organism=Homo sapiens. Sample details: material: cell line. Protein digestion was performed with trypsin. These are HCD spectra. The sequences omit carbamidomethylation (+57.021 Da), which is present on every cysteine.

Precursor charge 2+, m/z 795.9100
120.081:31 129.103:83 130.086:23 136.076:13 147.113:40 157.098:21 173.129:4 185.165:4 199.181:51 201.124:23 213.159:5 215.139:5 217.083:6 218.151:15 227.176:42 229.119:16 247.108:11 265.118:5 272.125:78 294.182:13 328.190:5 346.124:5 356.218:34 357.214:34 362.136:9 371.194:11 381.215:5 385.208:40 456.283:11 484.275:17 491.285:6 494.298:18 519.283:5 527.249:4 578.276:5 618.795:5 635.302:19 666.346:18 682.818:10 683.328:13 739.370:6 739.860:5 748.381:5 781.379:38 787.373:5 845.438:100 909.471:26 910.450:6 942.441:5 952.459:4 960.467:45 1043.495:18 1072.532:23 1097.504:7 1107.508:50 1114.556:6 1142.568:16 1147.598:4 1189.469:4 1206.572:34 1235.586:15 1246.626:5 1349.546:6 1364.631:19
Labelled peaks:
mz,ion
147.113,y1
294.182,y2
381.215,y3
494.298,y4
666.346,y6
781.379,y7
909.471,y8
1072.532,y9
1235.586,y10
1364.631,y11
682.818,y11^2+
739.370,y12^2+
227.176,b2
356.218,b3
519.283,b4
1097.504,b9
129.103,y1-H2O
130.086,y1-NH3
199.181,a2
491.285,a4
120.081,imm F
136.076,imm Y
Candidate: LIEYYKN(deam)GDLSFK (prob. 0.99)
Chemical formula: C75H111N15O23 | Calculated mass: 1589.7977 Da | Error: +4.9 ppm | Share of listed intensity explained: 43% | Bonds covered: 11 of 12 | Source protein: Glucosamine-6-phosphate deaminase 1 (GNPDA1, P46926) | Observed mass: 1589.805 Da